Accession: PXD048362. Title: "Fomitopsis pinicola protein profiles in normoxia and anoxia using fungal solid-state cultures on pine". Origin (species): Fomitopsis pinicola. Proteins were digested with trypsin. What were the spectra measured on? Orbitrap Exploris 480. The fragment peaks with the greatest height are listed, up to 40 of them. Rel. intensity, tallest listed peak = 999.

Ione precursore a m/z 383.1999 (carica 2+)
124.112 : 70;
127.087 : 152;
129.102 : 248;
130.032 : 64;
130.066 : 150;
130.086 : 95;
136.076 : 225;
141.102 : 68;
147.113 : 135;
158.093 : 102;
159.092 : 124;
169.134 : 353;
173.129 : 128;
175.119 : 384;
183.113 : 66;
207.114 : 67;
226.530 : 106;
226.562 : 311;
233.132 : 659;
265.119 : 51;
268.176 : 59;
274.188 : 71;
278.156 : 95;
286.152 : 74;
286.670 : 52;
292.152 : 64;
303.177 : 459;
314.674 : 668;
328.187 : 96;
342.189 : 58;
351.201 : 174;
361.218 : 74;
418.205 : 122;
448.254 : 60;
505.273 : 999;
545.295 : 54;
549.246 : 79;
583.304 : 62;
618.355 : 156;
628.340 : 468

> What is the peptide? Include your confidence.
- M(+15.99)IGSSVR (99%)

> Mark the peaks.
| m/z | ion |
|---|---|
| 505.27 | y5 |
| 233.13 | a2 |
| 175.12 | y1 |
| 351.20 | parent-CH4SO(2+) |
| 618.36 | y6 |
| 158.09 | y1-NH3 |
| 361.22 | y3 |
| 274.19 | y2 |
| 448.25 | y4 |